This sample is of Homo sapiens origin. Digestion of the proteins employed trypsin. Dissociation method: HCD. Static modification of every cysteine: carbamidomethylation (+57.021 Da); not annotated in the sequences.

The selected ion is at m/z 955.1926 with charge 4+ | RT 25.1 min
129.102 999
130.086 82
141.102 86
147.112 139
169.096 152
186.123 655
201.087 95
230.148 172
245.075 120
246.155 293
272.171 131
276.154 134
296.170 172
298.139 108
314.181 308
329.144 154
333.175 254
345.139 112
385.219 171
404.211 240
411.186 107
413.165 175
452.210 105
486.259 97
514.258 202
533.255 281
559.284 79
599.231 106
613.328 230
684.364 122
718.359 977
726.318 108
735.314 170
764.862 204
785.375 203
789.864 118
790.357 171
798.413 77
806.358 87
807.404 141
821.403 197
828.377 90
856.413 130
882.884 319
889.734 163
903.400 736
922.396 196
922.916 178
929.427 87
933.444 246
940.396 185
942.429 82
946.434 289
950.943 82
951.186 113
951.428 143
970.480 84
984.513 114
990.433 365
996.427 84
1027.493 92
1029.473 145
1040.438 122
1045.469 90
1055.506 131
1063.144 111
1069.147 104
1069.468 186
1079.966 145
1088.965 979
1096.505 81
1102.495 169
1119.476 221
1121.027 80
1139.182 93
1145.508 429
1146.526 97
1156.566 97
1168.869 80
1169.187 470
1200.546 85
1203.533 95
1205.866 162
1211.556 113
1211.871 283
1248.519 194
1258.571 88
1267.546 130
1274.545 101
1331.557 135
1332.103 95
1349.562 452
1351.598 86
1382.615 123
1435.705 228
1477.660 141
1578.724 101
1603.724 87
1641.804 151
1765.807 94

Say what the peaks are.
147.112 y1
276.154 y2
333.175 y3
404.211 y4
533.255 y5
735.314 y7
806.358 y8
903.400 y9
452.210 y9²⁺
990.433 y10
1119.476 y11
1248.519 y12
1349.562 y13
1477.660 y14
1578.724 y15
789.864 y15²⁺
882.884 y17²⁺
940.396 y18²⁺
1040.438 y20²⁺
1088.965 y21²⁺
726.318 y21³⁺
1145.508 y22²⁺
1267.546 y24²⁺
1045.469 y29³⁺
1069.147 y30³⁺
1168.869 y33³⁺
186.123 b2
314.181 b3
385.219 b4
514.258 b5
613.328 b6
684.364 b7
798.413 b8
1055.506 b10
1156.566 b11
764.862 b14²⁺
1641.804 b15
821.403 b15²⁺
1027.493 b19²⁺
129.102 y1-H2O
130.086 y1-NH3
1331.557 y13-H2O
1079.966 y21-H2O²⁺
169.096 b2-NH3
296.170 b3-H2O
201.087 int AE
230.148 int TK
245.075 int ED
298.139 int PAE
329.144 int QAE
413.165 int PAEN(deam)
599.231 int PAEN(deam)GE

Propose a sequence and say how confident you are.
GKQAEVANQETKEDLPAEN(deam)GETKTEESPASDEAGEK
Confidence: 99%

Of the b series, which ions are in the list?
b2, b3, b4, b5, b6, b7, b8, b10, b11, b14, b15 and b19.